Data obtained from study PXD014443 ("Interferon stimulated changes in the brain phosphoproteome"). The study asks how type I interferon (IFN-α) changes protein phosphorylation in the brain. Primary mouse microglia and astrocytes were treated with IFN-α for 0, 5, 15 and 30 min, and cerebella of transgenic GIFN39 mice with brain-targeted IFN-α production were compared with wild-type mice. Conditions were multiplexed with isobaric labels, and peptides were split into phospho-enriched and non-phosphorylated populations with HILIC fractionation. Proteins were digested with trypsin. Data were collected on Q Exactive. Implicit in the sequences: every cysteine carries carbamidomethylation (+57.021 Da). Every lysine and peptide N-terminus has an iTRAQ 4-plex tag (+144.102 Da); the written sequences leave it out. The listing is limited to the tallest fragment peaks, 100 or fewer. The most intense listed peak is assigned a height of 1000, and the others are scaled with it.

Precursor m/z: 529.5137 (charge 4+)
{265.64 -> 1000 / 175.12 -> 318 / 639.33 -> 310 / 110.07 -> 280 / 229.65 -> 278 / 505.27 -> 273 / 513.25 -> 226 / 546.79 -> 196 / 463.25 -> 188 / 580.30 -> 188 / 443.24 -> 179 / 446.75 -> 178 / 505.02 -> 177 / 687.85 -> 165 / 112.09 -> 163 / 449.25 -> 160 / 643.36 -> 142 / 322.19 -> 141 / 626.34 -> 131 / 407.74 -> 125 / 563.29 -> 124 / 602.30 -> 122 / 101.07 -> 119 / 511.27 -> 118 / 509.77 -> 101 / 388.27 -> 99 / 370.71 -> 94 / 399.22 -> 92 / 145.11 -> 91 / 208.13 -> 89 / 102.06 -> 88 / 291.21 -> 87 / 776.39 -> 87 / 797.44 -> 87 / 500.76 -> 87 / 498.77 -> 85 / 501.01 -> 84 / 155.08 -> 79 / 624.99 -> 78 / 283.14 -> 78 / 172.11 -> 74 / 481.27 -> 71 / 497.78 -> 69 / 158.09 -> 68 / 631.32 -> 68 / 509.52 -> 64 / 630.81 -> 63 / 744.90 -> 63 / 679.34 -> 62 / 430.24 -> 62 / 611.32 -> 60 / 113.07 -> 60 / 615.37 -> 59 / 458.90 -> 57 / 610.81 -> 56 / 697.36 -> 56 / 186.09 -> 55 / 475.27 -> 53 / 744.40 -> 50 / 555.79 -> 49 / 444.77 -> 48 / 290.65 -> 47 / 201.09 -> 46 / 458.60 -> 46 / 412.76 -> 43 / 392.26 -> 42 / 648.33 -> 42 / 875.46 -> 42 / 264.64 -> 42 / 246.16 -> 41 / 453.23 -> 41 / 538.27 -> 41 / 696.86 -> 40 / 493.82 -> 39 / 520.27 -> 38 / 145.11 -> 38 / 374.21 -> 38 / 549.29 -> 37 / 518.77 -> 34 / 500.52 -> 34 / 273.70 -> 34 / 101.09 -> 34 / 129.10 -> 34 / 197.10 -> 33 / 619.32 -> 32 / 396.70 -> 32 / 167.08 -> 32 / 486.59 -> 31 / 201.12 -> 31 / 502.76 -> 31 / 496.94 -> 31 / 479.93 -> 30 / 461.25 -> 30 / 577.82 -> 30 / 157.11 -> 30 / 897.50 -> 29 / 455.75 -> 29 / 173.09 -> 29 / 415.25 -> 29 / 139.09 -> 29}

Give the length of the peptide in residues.
The peptide is 17 residues long.

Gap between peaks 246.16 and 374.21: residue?
A gap of 128.05 fits glutamine (Q), residue mass 128.06.

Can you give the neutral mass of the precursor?
From (m/z − 1.00728) × 4 we get 2114.026 Da.

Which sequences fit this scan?
NRDLPGQAEVGRHS(ph)QAR, confident, 99%

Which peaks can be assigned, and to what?
- 101.07: imm(Q)
- 102.06: imm(E)
- 110.07: imm(H)
- 112.09: imm(R-NH3)
- 145.11: intact tag
- 155.08: internal-PG
- 157.11: y1-H2O
- 158.09: y1-NH3
- 173.09: internal-AE-CO
- 175.12: y1
- 186.09: internal-GQ
- 201.09: internal-AE
- 208.13: b2²⁺
- 246.16: y2
- 265.64: b3²⁺
- 283.14: internal-PGQ
- 290.65: y5-H3PO4²⁺
- 322.19: b4²⁺
- 370.71: b5²⁺
- 374.21: y3
- 399.22: b6²⁺
- 415.25: b2
- 443.24: y4-H3PO4
- 446.75: y8-H3PO4²⁺
- 463.25: b7²⁺
- 479.93: b12³⁺
- 498.77: b8²⁺
- 505.02: precursor-H3PO4⁴⁺
- 505.27: precursor-H3PO4⁴⁺ M+1
- 511.27: y9-H3PO4²⁺
- 513.25: b3-NH3
- 546.79: y10-H3PO4²⁺
- 563.29: b9²⁺
- 580.30: y5-H3PO4
- 610.81: y11-H3PO4²⁺
- 611.32: y11-H3PO4²⁺ M+1
- 615.37: a4
- 626.34: b4-NH3
- 639.33: y12-H3PO4²⁺
- 643.36: b4
- 687.85: y13-H3PO4²⁺
- 744.40: y14-H3PO4²⁺
- 744.90: y14-H3PO4²⁺ M+1
- 797.44: b6

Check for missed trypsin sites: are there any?
2, C-terminal to R2 and R12.